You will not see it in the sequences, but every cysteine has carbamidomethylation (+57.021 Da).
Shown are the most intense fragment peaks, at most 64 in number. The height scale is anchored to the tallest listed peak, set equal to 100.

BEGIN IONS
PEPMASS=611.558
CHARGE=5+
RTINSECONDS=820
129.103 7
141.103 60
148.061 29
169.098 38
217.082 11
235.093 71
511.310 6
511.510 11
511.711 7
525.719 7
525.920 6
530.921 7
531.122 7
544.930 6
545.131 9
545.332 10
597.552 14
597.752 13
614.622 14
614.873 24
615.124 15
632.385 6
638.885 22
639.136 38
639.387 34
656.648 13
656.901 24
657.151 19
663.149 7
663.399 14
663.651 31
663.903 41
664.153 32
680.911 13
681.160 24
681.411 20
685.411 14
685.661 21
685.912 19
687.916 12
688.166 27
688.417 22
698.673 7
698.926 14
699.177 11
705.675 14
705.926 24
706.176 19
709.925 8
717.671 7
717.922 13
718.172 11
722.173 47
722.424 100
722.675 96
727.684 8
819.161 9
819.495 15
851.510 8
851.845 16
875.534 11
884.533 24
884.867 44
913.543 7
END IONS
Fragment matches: 148.061 y1 +E; 235.093 y2 +S; 169.098 b2 +AP; 217.082 y2-H2O; 614.873 b12-NH3^2; 685.411 b14-H2O^2; 685.912 b14-NH3^2; 141.103 a2
Possible sequences:
1) APPAEKAPVKKKAAKKAGGTPRKASGPPVSE [60%]
Observed mass: 3052.754 Da

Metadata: Species of origin: Homo sapiens. The protease here was Glu-C. Data were collected with HCD fragmentation on Orbitrap Fusion Lumos.